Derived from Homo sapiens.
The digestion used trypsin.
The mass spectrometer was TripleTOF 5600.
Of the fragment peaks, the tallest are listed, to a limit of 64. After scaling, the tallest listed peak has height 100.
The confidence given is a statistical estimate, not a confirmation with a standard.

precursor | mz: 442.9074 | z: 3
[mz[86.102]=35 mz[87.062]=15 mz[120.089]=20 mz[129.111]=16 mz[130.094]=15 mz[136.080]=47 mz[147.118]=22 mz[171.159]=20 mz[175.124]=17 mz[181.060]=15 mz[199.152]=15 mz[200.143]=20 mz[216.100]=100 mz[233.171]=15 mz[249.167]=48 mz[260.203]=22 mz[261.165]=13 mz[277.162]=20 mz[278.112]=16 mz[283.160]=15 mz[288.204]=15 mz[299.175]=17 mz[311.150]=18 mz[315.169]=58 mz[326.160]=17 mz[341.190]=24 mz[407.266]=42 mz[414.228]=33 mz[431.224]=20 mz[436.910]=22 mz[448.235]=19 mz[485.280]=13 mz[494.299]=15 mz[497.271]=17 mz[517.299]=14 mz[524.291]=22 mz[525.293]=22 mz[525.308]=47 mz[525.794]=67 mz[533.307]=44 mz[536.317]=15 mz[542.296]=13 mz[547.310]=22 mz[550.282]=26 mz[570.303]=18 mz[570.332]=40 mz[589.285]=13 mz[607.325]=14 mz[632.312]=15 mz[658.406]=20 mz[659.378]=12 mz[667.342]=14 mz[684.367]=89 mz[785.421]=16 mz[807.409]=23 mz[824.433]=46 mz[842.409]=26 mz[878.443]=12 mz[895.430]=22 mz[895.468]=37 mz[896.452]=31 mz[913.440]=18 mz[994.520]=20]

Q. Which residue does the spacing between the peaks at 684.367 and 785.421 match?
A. The gap amounts to 101.054; the matching residue is threonine (T) at residue mass 101.048.

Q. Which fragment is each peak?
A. b2 = 216.100; y2 = 260.203; b3 = 315.169; y3 = 407.266; b4 = 414.228; precursor-H2O 3+ = 436.910; y8-H2O 2+ = 448.235; b5 = 485.280; b6-H2O = 524.291; b6 = 542.296; y10-H2O 2+ = 547.310; y4 = 570.332; y5-NH3 = 667.342; y5 = 684.367; y6 = 785.421; y7-H2O = 824.433; y8-H2O = 895.468; y8-NH3 = 896.452; y9-H2O = 994.520

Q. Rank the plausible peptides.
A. SQVVAGTNYFIK (prob. 90%)